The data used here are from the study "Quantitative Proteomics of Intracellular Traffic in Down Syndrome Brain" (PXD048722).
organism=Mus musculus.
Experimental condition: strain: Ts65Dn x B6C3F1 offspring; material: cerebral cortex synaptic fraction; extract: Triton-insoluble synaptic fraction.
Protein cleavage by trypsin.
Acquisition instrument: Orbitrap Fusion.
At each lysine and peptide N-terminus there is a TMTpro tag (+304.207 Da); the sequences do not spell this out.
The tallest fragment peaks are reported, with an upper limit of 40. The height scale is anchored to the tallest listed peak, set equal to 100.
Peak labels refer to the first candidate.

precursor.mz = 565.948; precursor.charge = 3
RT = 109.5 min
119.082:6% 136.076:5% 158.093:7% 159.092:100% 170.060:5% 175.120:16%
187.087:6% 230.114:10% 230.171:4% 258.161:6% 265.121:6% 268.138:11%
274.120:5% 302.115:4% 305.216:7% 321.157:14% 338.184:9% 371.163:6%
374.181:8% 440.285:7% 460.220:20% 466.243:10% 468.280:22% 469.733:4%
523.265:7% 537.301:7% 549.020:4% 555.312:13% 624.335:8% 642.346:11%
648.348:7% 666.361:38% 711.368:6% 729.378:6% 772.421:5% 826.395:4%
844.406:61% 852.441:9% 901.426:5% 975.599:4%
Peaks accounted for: 175.120 y1 +R; 338.184 y2 +Y; 466.243 y3 +Q; 666.361 y5 +VT; 852.441 y6 +W; 468.280 b1 +Y; 555.312 b2 +S; 642.346 b3 +S; 729.378 b4 +S; 844.406 b5 +D; 158.093 y1-NH3; 321.157 y2-NH3; 648.348 y5-H2O; 537.301 b2-H2O; 624.335 b3-H2O; 711.368 b4-H2O; 826.395 b5-H2O; 440.285 a1; 230.114 int(TQ); 274.120 int(DW-CO); 302.115 int(DW); 136.076 imm(Y); 159.092 imm(W); 305.216 whole tag
Call: YSSSDWVTQYR (firm)
Formula: C70[13C]7H111N17[15N]2O24 | Matched intensity: 78% | Bonds covered: 9 of 10 | Species: Mus musculus | Measured neutral mass: 1694.822 Da | Residues the ladder does not order: V7-T8